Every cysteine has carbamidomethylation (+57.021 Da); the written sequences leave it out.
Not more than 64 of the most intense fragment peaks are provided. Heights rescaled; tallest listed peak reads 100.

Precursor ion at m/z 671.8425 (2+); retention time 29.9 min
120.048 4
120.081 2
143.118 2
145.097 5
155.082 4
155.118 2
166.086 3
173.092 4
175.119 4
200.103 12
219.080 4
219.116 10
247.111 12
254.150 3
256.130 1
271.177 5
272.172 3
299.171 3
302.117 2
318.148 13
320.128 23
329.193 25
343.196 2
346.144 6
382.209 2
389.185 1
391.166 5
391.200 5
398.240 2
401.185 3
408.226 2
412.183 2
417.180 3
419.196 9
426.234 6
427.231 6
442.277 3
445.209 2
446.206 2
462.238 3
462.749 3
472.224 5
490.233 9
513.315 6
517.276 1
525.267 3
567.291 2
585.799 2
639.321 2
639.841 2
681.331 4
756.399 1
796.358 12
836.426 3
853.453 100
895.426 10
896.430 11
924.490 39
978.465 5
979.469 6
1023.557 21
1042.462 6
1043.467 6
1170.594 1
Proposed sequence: TAM(ox)VAPNEALPGR [very high, 99%]
Modifications: oxidation on M3
Molecular formula: C56H95N17O19S
Explained intensity: 73%
Bond coverage: 9 of 12
Source protein: Peptide methionine sulfoxide reductase MsrA 1 (msrA1, P72622)
Position in protein: 11-23
Species: Synechocystis sp.
Precursor neutral mass: 1341.670 Da
Residues whose order the peaks leave open: T1-A2, N7-E8, P11-G12
Explained peaks:
- a2, 145.097
- b2-H2O, 155.082
- b2, 173.092
- y1, 175.119
- int AM(ox), 219.080
- int M(ox)V-CO, 219.116
- int M(ox)V, 247.111
- b3-CH4SO, 256.130
- b3-H2O, 302.117
- int AM(ox)V, 318.148
- b3, 320.128
- y3, 329.193
- int VAPN, 382.209
- int AM(ox)VA, 389.185
- a4, 391.200
- b4-H2O, 401.185
- int APNE, 412.183
- b4, 419.196
- b5-CH4SO, 426.234
- y8^2, 427.231
- y4, 442.277
- a5, 462.238
- y9^2, 462.749
- b5-H2O, 472.224
- b5, 490.233
- y5, 513.315
- int PNEAL, 525.267
- y11^2, 585.799
- parent-CH4SO^2, 639.841
- y7, 756.399
- y8-NH3, 836.426
- y8, 853.453
- y9, 924.490
- y10, 1023.557
- y11, 1170.594
Probably co-isolated: AGAVM(ox)VDNSSAFR [z=2] - b3 200.103, b4 299.171, b5 446.206, y5 567.291, y6 681.331, y7 796.358, y8 895.426, y9 1042.462

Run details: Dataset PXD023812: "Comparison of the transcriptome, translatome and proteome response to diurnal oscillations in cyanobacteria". The specimen is from Synechocystis sp. PCC 6803 substr. GT-I. The study asks why oscillating transcription under day-night cycles does not translate into oscillating protein levels in cyanobacteria. Synechocystis sp. PCC 6803 was grown in a turbidostat photobioreactor under an artificial sinusoidal day-night light regime and sampled at five diurnal time points in duplicate. The runs are the shotgun proteomics layer of a transcriptome, translatome and proteome comparison. Sample details: strain: PCC 6803 substrain GT-I; material: cells; medium: BG-11; setting: turbidostat photobioreactor, artificial day-night light regime, 7% CO2. enzyme=trypsin. For these measurements the instrument was Q Exactive HF and fragmentation was done by HCD.